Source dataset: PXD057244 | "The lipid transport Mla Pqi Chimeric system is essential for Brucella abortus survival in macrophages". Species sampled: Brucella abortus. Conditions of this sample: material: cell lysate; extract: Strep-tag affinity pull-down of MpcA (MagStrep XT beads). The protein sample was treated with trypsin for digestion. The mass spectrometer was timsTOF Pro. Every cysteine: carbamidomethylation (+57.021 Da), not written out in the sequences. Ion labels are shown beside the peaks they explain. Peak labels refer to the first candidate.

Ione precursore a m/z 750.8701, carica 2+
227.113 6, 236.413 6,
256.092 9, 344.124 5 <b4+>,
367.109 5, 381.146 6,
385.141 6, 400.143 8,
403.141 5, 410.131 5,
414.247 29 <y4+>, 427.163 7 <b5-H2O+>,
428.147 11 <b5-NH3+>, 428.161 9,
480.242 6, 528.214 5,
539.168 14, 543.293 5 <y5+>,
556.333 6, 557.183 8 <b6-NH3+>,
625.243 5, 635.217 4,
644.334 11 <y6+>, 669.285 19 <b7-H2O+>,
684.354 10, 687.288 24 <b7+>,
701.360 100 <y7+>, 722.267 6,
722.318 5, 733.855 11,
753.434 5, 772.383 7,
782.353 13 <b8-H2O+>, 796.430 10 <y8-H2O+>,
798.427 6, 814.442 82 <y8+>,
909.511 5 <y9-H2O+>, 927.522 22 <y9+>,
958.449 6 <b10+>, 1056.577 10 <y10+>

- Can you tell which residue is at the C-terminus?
  R (arginine).

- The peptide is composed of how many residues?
  Length: 15 residues.

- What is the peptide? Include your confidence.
  NGDGTEILGTEPAAR
Estimated confidence: 99%